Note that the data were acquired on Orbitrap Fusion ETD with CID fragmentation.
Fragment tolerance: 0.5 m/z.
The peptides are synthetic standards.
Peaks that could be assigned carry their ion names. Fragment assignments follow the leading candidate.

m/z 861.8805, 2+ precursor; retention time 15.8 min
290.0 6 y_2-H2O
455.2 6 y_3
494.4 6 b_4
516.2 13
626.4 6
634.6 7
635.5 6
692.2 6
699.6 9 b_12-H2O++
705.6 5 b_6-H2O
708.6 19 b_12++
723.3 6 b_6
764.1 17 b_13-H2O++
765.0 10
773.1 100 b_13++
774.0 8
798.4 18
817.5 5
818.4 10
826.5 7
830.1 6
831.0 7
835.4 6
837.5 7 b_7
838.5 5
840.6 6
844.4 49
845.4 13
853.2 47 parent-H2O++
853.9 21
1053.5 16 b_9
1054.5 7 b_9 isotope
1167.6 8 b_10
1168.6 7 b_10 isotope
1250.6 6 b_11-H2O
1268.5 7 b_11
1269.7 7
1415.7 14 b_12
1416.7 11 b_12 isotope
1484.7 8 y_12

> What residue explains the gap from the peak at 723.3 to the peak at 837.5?
The spacing comes out at 114.2. That corresponds to asparagine (N), residue mass 114.0.

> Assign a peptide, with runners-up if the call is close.
THVRTQNSENTFEC[+57.0215]
Match probability: 0.99
Other contenders: none close